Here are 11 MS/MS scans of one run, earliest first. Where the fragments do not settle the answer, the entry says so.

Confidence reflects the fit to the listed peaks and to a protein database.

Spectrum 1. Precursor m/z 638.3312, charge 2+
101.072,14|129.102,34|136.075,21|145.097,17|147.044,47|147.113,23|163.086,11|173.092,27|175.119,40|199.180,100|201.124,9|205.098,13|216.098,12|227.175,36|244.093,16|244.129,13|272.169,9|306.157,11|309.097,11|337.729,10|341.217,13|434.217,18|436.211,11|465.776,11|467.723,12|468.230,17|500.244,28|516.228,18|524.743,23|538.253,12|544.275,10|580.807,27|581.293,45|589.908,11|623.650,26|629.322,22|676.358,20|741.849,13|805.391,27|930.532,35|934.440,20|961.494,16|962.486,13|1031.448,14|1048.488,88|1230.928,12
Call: LLNEEK(+114.04)QMR via the M+1 peak - 0.99
Calculated monoisotopic mass: 1273.6449 Da | Bond coverage: 8 of 8 | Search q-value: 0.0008
Peaks accounted for:
m/z 199.180: a2+
m/z 1048.488: y7+
m/z 581.293: y8++
m/z 175.119: y1+
m/z 227.175: b2+
m/z 500.244: EK(+114.04)Q internal
m/z 805.391: y5+
m/z 524.743: y7++
m/z 629.322: precursor-NH3++
m/z 676.358: y4+
m/z 934.440: y6+
m/z 434.217: y3+
m/z 516.228: y7-NH3++
m/z 244.093: NE internal
m/z 1031.448: y7-NH3+
m/z 101.072: imm Q
m/z 341.217: b3+
m/z 216.098: NE-CO internal
m/z 467.723: y6++
m/z 306.157: y2+

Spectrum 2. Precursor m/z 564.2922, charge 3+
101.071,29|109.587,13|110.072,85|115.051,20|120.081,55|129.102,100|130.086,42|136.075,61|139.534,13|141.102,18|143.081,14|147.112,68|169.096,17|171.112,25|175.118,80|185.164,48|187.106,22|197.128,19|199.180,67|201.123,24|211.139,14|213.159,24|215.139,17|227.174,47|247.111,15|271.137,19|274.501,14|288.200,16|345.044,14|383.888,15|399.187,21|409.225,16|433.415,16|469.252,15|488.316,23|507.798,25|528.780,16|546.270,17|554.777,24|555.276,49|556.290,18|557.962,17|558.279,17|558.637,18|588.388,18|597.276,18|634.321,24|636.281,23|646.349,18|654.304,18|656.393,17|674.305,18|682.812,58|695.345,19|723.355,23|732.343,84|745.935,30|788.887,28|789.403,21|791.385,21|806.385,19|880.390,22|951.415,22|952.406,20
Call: ILVGNK(+114.04)ADMDESKR via the M+1 peak - 0.99
Calculated monoisotopic mass: 1688.8516 Da | Bond coverage: 9 of 13 | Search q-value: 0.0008
Peaks accounted for:
m/z 732.343: y12++
m/z 175.118: y1+
m/z 199.180: a2+
m/z 682.812: y11++
m/z 227.174: b2+
m/z 788.887: y13++
m/z 634.321: y5+
m/z 723.355: y12-H2O++
m/z 880.390: y7+
m/z 951.415: y8+
m/z 271.137: VGN internal
m/z 597.276: y9++
m/z 654.304: y10++
m/z 674.305: y11-NH3++
m/z 557.962: precursor-H2O+++
m/z 558.279: precursor-NH3+++
m/z 528.780: b9++

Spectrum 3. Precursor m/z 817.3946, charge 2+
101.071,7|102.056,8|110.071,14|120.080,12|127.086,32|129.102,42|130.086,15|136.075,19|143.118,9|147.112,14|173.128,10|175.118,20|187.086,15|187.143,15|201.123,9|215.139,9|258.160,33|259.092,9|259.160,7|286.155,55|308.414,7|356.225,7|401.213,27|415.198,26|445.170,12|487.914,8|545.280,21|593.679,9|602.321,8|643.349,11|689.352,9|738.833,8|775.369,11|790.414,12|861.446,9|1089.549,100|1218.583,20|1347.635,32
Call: VWEEPMAFK(+114.04)PER via the M+1 peak - 0.99
Calculated monoisotopic mass: 1631.7766 Da | Bond coverage: 8 of 11 | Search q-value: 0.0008
Peaks accounted for:
m/z 1089.549: y8+
m/z 286.155: b2+
m/z 258.160: a2+
m/z 1347.635: y10+
m/z 401.213: y3+
m/z 415.198: b3+
m/z 545.280: y8++
m/z 175.118: y1+
m/z 1218.583: y9+
m/z 120.080: imm F
m/z 790.414: y5+
m/z 445.170: WEE internal
m/z 643.349: y4+
m/z 259.092: EE internal
m/z 861.446: y6+
m/z 102.056: imm E

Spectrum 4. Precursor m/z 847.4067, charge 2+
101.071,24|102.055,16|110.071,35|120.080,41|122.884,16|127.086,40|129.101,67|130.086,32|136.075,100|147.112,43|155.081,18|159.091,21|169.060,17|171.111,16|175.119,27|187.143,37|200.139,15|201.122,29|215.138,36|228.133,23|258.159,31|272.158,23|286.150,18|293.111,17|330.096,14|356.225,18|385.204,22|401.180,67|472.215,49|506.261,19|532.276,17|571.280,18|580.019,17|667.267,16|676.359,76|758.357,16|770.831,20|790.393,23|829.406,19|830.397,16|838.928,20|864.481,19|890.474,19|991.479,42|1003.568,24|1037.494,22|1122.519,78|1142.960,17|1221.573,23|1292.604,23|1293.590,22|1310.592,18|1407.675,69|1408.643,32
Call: VWDAVMENK(+114.04)DLMK via the M+1 peak - 0.99
Calculated monoisotopic mass: 1691.8011 Da | Bond coverage: 7 of 12 | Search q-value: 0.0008
Peaks accounted for:
m/z 1122.519: y8+
m/z 1407.675: y11+
m/z 129.101: y1-H2O+
m/z 401.180: b3+
m/z 472.215: b4+
m/z 147.112: y1+
m/z 991.479: y7+
m/z 130.086: y1-NH3+
m/z 258.159: a2+
m/z 1292.604: y10+
m/z 1221.573: y9+
m/z 159.091: imm W
m/z 506.261: y4+
m/z 571.280: b5+
m/z 286.150: b2+
m/z 102.055: imm E

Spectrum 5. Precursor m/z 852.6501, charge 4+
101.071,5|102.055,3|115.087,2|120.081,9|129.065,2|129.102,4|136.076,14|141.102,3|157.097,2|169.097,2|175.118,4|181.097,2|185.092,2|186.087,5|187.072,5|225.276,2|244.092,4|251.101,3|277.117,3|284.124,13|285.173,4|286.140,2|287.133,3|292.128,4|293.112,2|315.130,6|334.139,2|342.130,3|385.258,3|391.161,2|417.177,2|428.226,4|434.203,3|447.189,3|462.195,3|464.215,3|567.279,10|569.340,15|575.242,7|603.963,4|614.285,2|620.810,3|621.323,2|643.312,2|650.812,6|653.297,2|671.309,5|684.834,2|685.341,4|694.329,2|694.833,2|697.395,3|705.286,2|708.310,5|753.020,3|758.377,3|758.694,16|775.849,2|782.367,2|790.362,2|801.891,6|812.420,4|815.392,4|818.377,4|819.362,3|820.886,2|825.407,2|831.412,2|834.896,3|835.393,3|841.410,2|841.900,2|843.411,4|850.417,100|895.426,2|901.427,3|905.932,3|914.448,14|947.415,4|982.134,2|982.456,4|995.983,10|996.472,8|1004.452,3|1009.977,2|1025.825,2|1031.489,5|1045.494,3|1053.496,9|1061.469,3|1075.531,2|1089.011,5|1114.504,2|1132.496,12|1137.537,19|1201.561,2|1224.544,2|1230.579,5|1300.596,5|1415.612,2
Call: GAYETEKPTK(+114.04)DAAALETQSPEDFDQPSPLR via the M+2 peak - 0.45; or GAYETEK(+114.04)PTKDAAALETQSPEDFDQPSPLR via the M+2 peak - 0.35
These differ only in where the modification sits.
Peaks accounted for for the leading candidate:
m/z 569.340: y5+
m/z 136.076: imm Y
m/z 120.081: imm F
m/z 1053.496: b19++
m/z 650.812: y11++
m/z 101.071: a2+
m/z 1300.596: y11+
m/z 175.118: y1+
m/z 292.128: b3+
m/z 285.173: y5++
m/z 812.420: y7+
m/z 697.395: y6+
m/z 385.258: y3+
m/z 102.055: imm E
m/z 895.426: b16++
m/z 1201.561: b10-H2O+
m/z 129.065: b2+
m/z 694.833: y12++ isotope
m/z 694.329: y12++
m/z 1009.977: b18++

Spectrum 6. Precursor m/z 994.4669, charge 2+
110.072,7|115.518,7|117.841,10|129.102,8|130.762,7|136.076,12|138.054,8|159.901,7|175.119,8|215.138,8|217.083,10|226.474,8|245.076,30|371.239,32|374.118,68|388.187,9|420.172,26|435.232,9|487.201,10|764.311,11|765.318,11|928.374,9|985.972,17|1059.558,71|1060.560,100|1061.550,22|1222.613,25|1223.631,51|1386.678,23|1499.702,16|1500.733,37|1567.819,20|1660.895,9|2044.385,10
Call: DEEINYYPSK(+114.04)FDPVR via the M+2 peak - 0.99
Calculated monoisotopic mass: 1984.9167 Da | Bond coverage: 7 of 14 | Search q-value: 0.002
Peaks accounted for:
m/z 1060.560: y8+ isotope
m/z 1059.558: y8+
m/z 374.118: b3+
m/z 371.239: y3+
m/z 245.076: b2+
m/z 1222.613: y9+
m/z 1499.702: y11+
m/z 136.076: imm Y
m/z 765.318: b6+ isotope
m/z 764.311: b6+
m/z 487.201: b4+
m/z 217.083: a2+
m/z 175.119: y1+

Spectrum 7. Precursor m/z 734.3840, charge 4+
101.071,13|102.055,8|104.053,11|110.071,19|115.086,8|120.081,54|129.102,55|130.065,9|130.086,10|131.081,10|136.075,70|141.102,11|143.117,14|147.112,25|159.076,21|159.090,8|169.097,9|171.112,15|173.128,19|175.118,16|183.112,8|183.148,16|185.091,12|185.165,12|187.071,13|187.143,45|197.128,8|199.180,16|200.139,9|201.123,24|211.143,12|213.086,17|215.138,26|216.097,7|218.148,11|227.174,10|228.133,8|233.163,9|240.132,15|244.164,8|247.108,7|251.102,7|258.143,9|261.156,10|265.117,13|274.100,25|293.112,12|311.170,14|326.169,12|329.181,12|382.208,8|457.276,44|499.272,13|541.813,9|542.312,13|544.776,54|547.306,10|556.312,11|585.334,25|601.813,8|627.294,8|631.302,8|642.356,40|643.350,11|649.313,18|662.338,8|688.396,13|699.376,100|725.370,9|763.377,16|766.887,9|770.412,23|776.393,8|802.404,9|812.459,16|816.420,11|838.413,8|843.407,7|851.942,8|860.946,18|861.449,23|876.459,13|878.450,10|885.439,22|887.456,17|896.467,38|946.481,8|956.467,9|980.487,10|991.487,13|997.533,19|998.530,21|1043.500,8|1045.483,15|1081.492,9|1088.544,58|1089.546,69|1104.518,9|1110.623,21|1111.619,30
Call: EYLKDPSK(+114.04)FAVASVAAVSADAGGGAPAAAK via the M+1 peak - 0.90
Calculated monoisotopic mass: 2932.4930 Da | Bond coverage: 14 of 29 | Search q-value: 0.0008
Peaks accounted for:
m/z 699.376: y9+
m/z 136.075: imm Y
m/z 129.102: y1-H2O+
m/z 120.081: imm F
m/z 457.276: y5+
m/z 642.356: y8+
m/z 896.467: b16++
m/z 147.112: y1+
m/z 274.100: SAD internal
m/z 585.334: y7+
m/z 201.123: y2-NH3+
m/z 770.412: y10+
m/z 861.449: b15++ isotope
m/z 885.439: y11+
m/z 860.946: b15++
m/z 649.313: b5+
m/z 887.456: b16-H2O++
m/z 240.132: APA internal
m/z 311.170: APAA internal
m/z 265.117: a2+
m/z 329.181: AVAS internal
m/z 293.112: b2+
m/z 816.420: b14-H2O++
m/z 218.148: y2+
m/z 130.086: y1-NH3+
m/z 766.887: b13-H2O++
m/z 956.467: y12+
m/z 258.143: VAS internal
m/z 200.139: y2-H2O+
m/z 1043.500: y13+
m/z 102.055: a1+
m/z 631.302: b5-H2O+
m/z 851.942: b15-H2O++

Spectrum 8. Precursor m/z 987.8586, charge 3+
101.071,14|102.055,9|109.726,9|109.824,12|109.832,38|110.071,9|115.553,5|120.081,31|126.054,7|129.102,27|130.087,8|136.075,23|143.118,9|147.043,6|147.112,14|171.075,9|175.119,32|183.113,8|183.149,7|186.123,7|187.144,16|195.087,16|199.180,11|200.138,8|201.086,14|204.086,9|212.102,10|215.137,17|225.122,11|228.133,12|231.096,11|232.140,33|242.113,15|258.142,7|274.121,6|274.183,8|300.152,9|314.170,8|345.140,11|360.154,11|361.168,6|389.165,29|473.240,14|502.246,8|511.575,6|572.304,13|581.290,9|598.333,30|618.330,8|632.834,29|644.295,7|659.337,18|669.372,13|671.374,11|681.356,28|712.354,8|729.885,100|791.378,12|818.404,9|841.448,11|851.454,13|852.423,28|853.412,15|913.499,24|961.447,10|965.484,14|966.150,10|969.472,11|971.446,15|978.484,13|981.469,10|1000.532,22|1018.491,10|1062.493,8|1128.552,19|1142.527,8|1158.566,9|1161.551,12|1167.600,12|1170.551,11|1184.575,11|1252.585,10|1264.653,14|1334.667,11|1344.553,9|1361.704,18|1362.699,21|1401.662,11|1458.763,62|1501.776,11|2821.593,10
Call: STAEISPFDLVVK(+114.04)PPPPSAAATAPPTQR via the M+2 peak - 0.90
Calculated monoisotopic mass: 2958.5451 Da | Bond coverage: 10 of 27 | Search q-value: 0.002
Peaks accounted for:
m/z 729.885: y15++
m/z 1458.763: y15+
m/z 175.119: y1+
m/z 120.081: imm F
m/z 598.333: y5+
m/z 389.165: b4+
m/z 632.834: y13++
m/z 681.356: y14++
m/z 1362.699: y14+ isotope
m/z 1361.704: y14+
m/z 242.113: b3-H2O+
m/z 1264.653: y13+
m/z 101.071: imm Q
m/z 473.240: PFDL internal
m/z 669.372: y6+
m/z 572.304: PFDLV internal
m/z 1167.600: y12+
m/z 841.448: y8+
m/z 1501.776: b13+
m/z 671.374: PFDLVV internal
m/z 360.154: PFD internal
m/z 171.075: b2-H2O+
m/z 581.290: y5-NH3+
m/z 102.055: imm E
m/z 502.246: b5+
m/z 314.170: AEI internal
m/z 361.168: a4+

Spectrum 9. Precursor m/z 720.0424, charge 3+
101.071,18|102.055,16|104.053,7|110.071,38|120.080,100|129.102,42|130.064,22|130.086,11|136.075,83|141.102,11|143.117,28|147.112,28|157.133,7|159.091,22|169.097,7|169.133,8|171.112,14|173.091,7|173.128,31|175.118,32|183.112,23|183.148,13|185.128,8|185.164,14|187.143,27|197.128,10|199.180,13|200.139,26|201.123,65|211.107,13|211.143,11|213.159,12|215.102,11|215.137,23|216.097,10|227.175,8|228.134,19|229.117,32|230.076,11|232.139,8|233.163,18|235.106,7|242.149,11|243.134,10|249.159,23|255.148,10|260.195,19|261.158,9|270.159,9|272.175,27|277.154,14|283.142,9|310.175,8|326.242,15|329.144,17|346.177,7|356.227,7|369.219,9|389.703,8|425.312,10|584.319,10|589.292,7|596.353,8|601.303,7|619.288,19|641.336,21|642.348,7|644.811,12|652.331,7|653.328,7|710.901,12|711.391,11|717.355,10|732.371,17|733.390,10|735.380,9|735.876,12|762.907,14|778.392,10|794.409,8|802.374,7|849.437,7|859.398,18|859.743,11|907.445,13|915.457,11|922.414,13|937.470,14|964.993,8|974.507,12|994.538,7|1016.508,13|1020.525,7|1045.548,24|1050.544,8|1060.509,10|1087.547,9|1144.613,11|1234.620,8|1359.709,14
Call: EVVDNIQSQVAK(+114.04)IEDDLK via the M+1 peak - 0.99
Calculated monoisotopic mass: 2156.0961 Da | Bond coverage: 10 of 17 | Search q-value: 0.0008
Peaks accounted for:
m/z 201.123: a2+
m/z 129.102: y1-H2O+
m/z 229.117: b2+
m/z 147.112: y1+
m/z 1045.548: y8+
m/z 260.195: y2+
m/z 619.288: y5+
m/z 101.071: imm Q
m/z 329.144: VDN internal
m/z 732.371: y6+
m/z 102.055: a1+
m/z 1359.709: y11+
m/z 211.107: b2-H2O+
m/z 735.876: y12-NH3++
m/z 974.507: y7+
m/z 915.457: y15++
m/z 130.086: y1-NH3+
m/z 1144.613: y9+
m/z 735.380: y12-H2O++
m/z 310.175: b3-H2O+
m/z 964.993: y16++
m/z 652.331: b6-H2O+
m/z 849.437: y14-NH3++

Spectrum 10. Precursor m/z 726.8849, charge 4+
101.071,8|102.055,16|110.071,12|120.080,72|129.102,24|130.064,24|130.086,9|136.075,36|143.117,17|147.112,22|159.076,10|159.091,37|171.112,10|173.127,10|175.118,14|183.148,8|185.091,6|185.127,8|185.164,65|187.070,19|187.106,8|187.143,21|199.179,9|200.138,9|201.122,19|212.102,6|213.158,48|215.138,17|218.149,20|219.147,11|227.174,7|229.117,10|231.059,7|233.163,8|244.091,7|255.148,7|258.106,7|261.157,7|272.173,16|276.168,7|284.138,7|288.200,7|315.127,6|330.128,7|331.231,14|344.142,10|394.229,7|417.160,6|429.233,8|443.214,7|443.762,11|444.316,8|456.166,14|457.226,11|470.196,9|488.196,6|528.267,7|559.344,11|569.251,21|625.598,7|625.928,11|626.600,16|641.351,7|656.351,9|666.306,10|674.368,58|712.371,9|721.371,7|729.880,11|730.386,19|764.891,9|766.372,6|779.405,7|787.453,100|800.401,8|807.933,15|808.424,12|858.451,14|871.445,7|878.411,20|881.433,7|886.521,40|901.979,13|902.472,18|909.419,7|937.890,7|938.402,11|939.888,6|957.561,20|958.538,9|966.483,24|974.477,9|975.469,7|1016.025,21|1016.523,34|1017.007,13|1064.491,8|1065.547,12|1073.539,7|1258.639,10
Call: IVTDEK(+114.04)ATTLTTASVDDAAVIDDLIAK via the M+1 peak - 0.99
Calculated monoisotopic mass: 2902.5023 Da | Bond coverage: 16 of 26 | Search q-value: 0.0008
Peaks accounted for:
m/z 787.453: y7+
m/z 185.164: a2+
m/z 674.368: y6+
m/z 213.158: b2+
m/z 886.521: y8+
m/z 129.102: y1-H2O+
m/z 147.112: y1+
m/z 218.149: y2+
m/z 957.561: y9+
m/z 730.386: b13++
m/z 201.122: y2-NH3+
m/z 102.055: imm E
m/z 331.231: y3+
m/z 443.762: y8++
m/z 559.344: y5+
m/z 457.226: IDDL internal
m/z 344.142: IDD internal
m/z 1258.639: y12+
m/z 764.891: b14-H2O++
m/z 130.086: y1-NH3+
m/z 200.138: y2-H2O+
m/z 656.351: y6-H2O+
m/z 800.401: b6+
m/z 429.233: b4+
m/z 444.316: y4+
m/z 258.106: DAA internal
m/z 528.267: b9-H2O++
m/z 330.128: VDD internal
m/z 1073.539: b9+
m/z 394.229: y7++
m/z 871.445: b7+
m/z 443.214: VIDD internal
m/z 721.371: b13-H2O++
m/z 417.160: SVDD internal

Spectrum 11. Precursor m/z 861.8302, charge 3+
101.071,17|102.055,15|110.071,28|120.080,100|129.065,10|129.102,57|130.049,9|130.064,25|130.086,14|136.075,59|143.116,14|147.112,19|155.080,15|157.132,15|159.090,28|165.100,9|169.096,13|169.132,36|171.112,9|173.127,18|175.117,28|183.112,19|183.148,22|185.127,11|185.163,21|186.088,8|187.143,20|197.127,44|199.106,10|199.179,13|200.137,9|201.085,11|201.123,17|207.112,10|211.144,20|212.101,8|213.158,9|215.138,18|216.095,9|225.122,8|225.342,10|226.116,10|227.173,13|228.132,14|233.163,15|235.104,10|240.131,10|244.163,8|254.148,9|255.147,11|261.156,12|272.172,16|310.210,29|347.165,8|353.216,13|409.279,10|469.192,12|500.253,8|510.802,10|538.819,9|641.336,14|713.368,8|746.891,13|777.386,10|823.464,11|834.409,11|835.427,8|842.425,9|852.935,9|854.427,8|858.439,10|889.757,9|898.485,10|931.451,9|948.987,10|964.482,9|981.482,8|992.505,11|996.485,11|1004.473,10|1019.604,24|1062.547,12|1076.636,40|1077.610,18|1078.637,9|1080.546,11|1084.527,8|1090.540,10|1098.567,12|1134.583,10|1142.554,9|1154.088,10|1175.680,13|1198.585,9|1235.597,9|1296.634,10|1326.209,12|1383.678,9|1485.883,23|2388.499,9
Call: EAK(+114.04)ALGVDTVPVLVGPVSYLLLSK via the M+1 peak - 0.85
Calculated monoisotopic mass: 2581.4731 Da | Bond coverage: 7 of 23 | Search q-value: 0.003
Peaks accounted for:
m/z 136.075: imm Y
m/z 129.102: y1-H2O+
m/z 1076.636: y10+
m/z 1019.604: y9+
m/z 147.112: y1+
m/z 102.055: a1+
m/z 130.086: y1-NH3+
m/z 1175.680: y11+
m/z 1098.567: b10+
m/z 201.085: b2+
m/z 1080.546: b10-H2O+
m/z 538.819: y10++
m/z 981.482: b9-H2O+
m/z 500.253: b9++

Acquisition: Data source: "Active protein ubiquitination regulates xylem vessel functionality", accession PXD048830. Taxonomy: Arabidopsis thaliana. The sample: material: seedling; treatment: dexamethasone (DEX); dose: 10 uM; time: 6 h; medium: Murashige and Skoog medium; extract: ubiquitin remnant (K-ε-GG) peptide immunoprecipitation. Proteolysis: trypsin. The measurements used Q Exactive Plus as the mass spectrometer and HCD for fragmentation.